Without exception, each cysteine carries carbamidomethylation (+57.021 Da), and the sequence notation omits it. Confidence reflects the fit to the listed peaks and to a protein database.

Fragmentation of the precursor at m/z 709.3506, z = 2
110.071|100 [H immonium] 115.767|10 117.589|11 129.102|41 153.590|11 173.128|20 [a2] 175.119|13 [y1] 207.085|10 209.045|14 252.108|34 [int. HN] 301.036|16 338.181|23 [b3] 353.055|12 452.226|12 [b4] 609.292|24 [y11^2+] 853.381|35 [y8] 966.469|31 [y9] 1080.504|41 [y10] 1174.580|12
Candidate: TVHNLGMQFASGR (0.90)
Molecular formula: C60H96N20O18S
Calculated monoisotopic mass: 1416.6932 Da
Mass error: -4.6 ppm
Share of listed intensity explained: 71%
Backbone bonds with an ion: 5 of 12
Species: Nitrospira moscoviensis
Precursor neutral mass: 1416.687 Da
Order not shown by the fragments: T1-V2, G6-G12

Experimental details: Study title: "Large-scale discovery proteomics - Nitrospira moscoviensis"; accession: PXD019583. Sample origin: Nitrospira moscoviensis. Recorded for this sample: run type: fraction series; strain: M-1; genome: NZ_CP011801.1; material: cells; medium: NOB mineral salts medium with nitrite; setting: membrane bioreactor, steady state; extract: soluble protein fraction, high pH reversed-phase fractionated; fraction: high pH fraction 6. Protease for the digest: trypsin. The spectra were recorded on Q Exactive.